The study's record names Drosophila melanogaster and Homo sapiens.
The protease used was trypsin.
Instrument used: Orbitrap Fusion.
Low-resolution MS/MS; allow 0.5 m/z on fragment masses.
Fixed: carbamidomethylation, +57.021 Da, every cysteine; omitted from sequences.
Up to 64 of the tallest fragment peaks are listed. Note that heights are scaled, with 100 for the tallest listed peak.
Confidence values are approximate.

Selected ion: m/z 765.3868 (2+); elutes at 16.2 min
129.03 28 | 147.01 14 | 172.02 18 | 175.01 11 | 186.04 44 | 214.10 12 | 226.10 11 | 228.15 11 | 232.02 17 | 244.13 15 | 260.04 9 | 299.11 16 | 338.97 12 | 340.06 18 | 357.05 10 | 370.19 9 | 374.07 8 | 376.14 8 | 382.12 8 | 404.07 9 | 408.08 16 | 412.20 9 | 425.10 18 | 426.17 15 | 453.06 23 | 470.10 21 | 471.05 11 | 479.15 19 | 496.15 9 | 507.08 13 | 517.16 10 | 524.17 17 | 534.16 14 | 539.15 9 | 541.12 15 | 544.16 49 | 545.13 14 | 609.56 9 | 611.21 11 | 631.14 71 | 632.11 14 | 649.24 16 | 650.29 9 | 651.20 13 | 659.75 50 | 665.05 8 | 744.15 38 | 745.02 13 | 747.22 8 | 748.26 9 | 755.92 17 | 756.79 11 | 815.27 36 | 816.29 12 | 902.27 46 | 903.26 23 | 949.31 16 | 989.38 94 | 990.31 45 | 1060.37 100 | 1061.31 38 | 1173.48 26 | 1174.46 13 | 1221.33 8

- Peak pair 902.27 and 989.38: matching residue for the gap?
  The peaks are 87.11 apart, matching serine (S) with residue mass 87.03.

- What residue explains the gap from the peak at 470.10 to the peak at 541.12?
  Here the gap is 71.02, a match for alanine (A) with its residue mass of 71.04.

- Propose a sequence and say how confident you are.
  GNANLASSALSPASNR (99%)

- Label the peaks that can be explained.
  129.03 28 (unknown) | 147.01 14 (unknown) | 172.02 18 (b(2)) | 175.01 11 (y(1)) | 186.04 44 (unknown) | 214.10 12 (unknown) | 226.10 11 (unknown) | 228.15 11 (unknown) | 232.02 17 (unknown) | 244.13 15 (unknown) | 260.04 9 (unknown) | 299.11 16 (unknown) | 338.97 12 (b(4)-H2O) | 340.06 18 (b(4)-NH3) | 357.05 10 (b(4)) | 370.19 9 (unknown) | 374.07 8 (unknown) | 376.14 8 (y(3)) | 382.12 8 (unknown) | 404.07 9 (unknown) | 408.08 16 (y(8)²⁺) | 412.20 9 (unknown) | 425.10 18 (unknown) | 426.17 15 (unknown) | 453.06 23 (b(5)-NH3) | 470.10 21 (b(5)) | 471.05 11 (unknown) | 479.15 19 (unknown) | 496.15 9 (unknown) | 507.08 13 (unknown) | 517.16 10 (unknown) | 524.17 17 (b(6)-NH3) | 534.16 14 (unknown) | 539.15 9 (unknown) | 541.12 15 (b(6)) | 544.16 49 (y(5)) | 545.13 14 (y(5) isotope) | 609.56 9 (unknown) | 611.21 11 (b(7)-NH3) | 631.14 71 (y(6)) | 632.11 14 (y(6) isotope) | 649.24 16 (unknown) | 650.29 9 (unknown) | 651.20 13 (unknown) | 659.75 50 (unknown) | 665.05 8 (unknown) | 744.15 38 (y(7)) | 745.02 13 (y(7) isotope) | 747.22 8 (unknown) | 748.26 9 (unknown) | 755.92 17 (unknown) | 756.79 11 (unknown) | 815.27 36 (y(8)) | 816.29 12 (y(8) isotope) | 902.27 46 (y(9)) | 903.26 23 (y(9) isotope) | 949.31 16 (unknown) | 989.38 94 (y(10)) | 990.31 45 (y(10) isotope) | 1060.37 100 (y(11)) | 1061.31 38 (y(11) isotope) | 1173.48 26 (y(12)) | 1174.46 13 (y(12) isotope) | 1221.33 8 (unknown)

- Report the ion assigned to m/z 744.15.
  mz=744.15; ion=y(7); description=the last 7 residues (LSPASNR), charge 1+

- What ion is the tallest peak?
  mz=1060.37; ion=y(11); description=the last 11 residues (ASSALSPASNR), charge 1+

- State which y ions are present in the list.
  y1, y3, y5, y6, y7, y8, y9, y10, y11 and y12.

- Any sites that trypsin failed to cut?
  Count: 0.